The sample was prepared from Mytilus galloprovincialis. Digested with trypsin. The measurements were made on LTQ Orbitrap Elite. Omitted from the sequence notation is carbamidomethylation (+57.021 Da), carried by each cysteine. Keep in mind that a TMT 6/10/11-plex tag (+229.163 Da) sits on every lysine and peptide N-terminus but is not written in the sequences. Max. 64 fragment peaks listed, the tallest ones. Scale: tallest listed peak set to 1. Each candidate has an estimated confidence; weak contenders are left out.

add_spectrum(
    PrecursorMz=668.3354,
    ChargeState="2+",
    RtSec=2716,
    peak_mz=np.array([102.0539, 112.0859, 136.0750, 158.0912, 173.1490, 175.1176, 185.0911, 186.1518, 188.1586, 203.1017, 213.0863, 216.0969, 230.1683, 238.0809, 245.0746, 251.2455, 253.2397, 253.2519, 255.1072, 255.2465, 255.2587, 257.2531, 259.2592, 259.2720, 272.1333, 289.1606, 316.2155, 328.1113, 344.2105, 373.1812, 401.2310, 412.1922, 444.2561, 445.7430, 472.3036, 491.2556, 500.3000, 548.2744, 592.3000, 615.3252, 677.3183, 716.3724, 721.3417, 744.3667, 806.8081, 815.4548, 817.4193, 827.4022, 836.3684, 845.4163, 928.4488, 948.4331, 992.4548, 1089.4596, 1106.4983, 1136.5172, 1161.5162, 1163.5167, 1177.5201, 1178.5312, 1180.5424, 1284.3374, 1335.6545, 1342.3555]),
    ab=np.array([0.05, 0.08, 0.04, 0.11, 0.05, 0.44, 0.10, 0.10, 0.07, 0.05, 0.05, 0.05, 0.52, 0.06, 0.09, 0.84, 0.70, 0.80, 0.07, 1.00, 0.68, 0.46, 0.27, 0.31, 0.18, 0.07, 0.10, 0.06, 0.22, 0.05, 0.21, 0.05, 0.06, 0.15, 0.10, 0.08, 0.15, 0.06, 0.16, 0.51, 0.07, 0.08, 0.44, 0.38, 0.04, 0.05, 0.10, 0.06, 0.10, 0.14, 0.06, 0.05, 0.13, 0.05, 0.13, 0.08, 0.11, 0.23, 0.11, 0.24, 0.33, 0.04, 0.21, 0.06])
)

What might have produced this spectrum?
1. NGVDETTTNR (confidence 0.99)

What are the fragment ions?
230.1683 = cleaved tag; 615.3252 = b4; 721.3417 = y6; 175.1176 = y1; 744.3667 = b5; 344.2105 = b1; 1335.6545 = prec; 401.2310 = b2; 272.1333 = y2-NH3; 592.3000 = y5; 500.3000 = b3; 845.4163 = b6; 992.4548 = y9; 158.0912 = y1-NH3; 316.2155 = a1; 817.4193 = a6; 472.3036 = a3; 836.3684 = y7; 716.3724 = a5; 112.0859 = imm R-NH3; 491.2556 = y4; 289.1606 = y2; 928.4488 = b7-H2O; 827.4022 = b6-H2O; 102.0539 = imm E; 373.1812 = y3-NH3

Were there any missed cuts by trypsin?
There are none.

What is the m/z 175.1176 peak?
The peak at m/z 175.1176 is assigned to y1, which represents the last residue (R), charge 1+.

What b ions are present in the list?
b1, b2, b3, b4, b5 and b6.

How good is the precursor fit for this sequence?
The expected m/z is 668.3387, making the error -5.0 ppm.